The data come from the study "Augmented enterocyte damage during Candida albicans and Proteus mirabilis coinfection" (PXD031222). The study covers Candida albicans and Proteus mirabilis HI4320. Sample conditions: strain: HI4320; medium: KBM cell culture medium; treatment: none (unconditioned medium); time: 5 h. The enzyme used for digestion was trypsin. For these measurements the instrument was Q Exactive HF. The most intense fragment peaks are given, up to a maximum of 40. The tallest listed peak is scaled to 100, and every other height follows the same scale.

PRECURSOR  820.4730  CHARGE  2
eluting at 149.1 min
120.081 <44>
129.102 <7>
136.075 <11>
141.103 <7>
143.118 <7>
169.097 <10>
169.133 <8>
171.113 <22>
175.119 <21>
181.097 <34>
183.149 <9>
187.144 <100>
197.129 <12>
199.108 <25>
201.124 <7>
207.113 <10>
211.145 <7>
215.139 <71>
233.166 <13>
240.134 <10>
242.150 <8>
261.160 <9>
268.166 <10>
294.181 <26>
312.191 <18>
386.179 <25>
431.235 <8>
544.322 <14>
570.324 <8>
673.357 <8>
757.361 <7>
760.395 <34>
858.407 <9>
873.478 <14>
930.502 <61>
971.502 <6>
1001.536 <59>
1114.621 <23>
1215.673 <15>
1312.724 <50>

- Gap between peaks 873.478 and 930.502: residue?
  A residue mass of 57.021, that of glycine (G), matches the observed gap of 57.024.

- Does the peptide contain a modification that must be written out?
  Negative.

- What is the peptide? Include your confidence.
  TLLPTLAGLSELQQR [confident, 99%]

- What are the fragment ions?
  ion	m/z
int. GL-CO	143.118
int. GL	171.113
y1	175.119
int. PT-H2O	181.097
int. LP-CO	183.149
a2	187.144
b2-H2O	197.129
int. PT	199.108
int. LS	201.124
int. LP	211.145
b2	215.139
int. LQ	242.150
int. LPT-H2O	294.181
int. LPT	312.191
y3	431.235
y4	544.322
y5	673.357
y6	760.395
y7	873.478
y8	930.502
y9	1001.536
y10	1114.621
y11	1215.673
y12	1312.724